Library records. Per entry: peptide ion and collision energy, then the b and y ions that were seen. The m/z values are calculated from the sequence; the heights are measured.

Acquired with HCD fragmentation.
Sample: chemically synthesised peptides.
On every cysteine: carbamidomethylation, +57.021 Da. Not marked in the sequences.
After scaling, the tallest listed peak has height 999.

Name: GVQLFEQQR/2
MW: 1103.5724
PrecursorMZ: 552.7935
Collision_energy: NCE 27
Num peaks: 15
157.097 241 b2
175.119 150 y1
285.156 646 b3
303.178 83 y2
354.177 49 y5 2+
398.240 124 b4
431.236 224 y3
474.749 114 y7 2+
524.283 67 y8 2+
545.308 60 b5
560.279 460 y4
707.347 999 y5
820.431 681 y6
930.468 31 b8
948.490 218 y7

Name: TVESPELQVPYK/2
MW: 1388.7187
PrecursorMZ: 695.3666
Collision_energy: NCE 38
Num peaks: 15
147.113 141 y1
201.123 685 b2
310.176 236 y2
330.166 127 b3
407.229 999 y3
417.198 18 b4
487.271 121 y8 2+
506.297 232 y4
634.356 64 y5
747.440 131 y6
756.377 8 b7
876.483 84 y7
973.535 138 y8
1060.567 56 y9
1189.610 46 y10

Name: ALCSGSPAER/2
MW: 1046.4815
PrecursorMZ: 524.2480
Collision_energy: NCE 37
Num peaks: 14
175.119 217 y1
185.128 191 b2
280.145 13 y5 2+
304.162 25 y2
345.159 68 b3
375.199 40 y3
432.187 61 y8 2+
432.191 61 b4
472.251 454 y4
559.283 146 y5
616.305 617 y6
703.337 999 y7
863.368 707 y8
976.452 10 y9

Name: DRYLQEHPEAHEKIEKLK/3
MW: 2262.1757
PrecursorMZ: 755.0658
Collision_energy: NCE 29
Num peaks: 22
147.113 527 y1
260.197 281 y2
388.292 136 y3
471.725 333 b7 2+
512.811 117 y8 2+
584.773 374 b9 2+
620.291 219 b10 2+
661.377 999 y11 2+
688.821 151 b11 2+
729.907 143 y12 2+
753.342 183 b12 2+
758.513 157 y6
805.384 471 b6
817.390 275 b13 2+
873.932 118 b14 2+
887.556 136 y7
938.453 263 b15 2+
942.443 780 b7
1002.500 293 b16 2+
1059.042 210 b17 2+
1168.538 87 b9
1321.747 90 y11

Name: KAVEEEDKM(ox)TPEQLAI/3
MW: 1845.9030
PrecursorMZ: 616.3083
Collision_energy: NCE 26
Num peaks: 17
132.102 345 y1
200.139 14 b2
203.139 341 y2
299.208 48 b3
316.223 20 y3
428.250 39 b4
557.293 67 b5
589.274 156 b10 2+
637.800 21 b11 2+
686.336 48 b6
702.322 262 b12 2+
766.351 999 b13 2+
801.362 70 b7
822.893 615 b14 2+
858.411 422 b15 2+
929.457 16 b8
1177.541 30 b10

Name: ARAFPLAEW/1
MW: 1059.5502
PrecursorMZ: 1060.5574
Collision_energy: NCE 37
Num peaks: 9
205.097 460 y1
228.146 999 b2
299.183 583 b3
405.177 174 y3
446.251 640 b4
615.314 601 y5
656.388 232 b6
727.425 304 b7
856.468 429 b8

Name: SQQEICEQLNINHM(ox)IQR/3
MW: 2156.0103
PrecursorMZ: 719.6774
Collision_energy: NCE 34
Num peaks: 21
175.119 376 y1
216.098 999 b2
303.178 89 y2
344.156 233 b3
407.703 46 y6 2+
416.262 231 y3
473.199 196 b4
521.267 67 y8 2+
563.297 205 y4
577.809 57 y9 2+
641.838 43 y10 2+
700.356 303 y5
706.359 64 y11 2+
786.375 327 y12 2+
814.399 409 y6
842.917 171 y13 2+
907.438 63 y14 2+
927.483 177 y7
1041.526 406 y8
1154.610 208 y9
1411.711 45 y11

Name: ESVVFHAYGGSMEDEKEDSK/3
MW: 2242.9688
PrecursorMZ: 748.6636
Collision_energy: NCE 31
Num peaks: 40
147.113 175 y1
217.082 243 b2
234.145 999 y2
316.150 286 b3
349.172 120 y3
350.177 29 b6 2+
368.180 46 y6 2+
415.219 113 b4
425.693 59 y7 2+
478.214 143 y4
490.214 56 y8 2+
555.735 81 y9 2+
599.251 64 y10 2+
606.309 191 y5
627.761 58 y11 2+
699.346 110 b6
735.352 202 y6
737.804 118 y13 2+
770.383 121 b7
773.322 161 y14 2+
841.852 378 y15 2+
850.379 325 y7
915.386 340 y16 2+
933.446 73 b8
964.920 165 y17 2+
979.421 363 y8
990.468 36 b9
1005.923 138 b18 2+
1014.454 85 y18 2+
1047.489 46 b10
1049.439 33 b19 2+
1057.970 61 y19 2+
1110.462 106 y9
1134.521 108 b11
1197.494 31 y10
1254.515 77 y11
1311.537 165 y12
1474.600 123 y13
1509.631 27 b14
1545.637 97 y14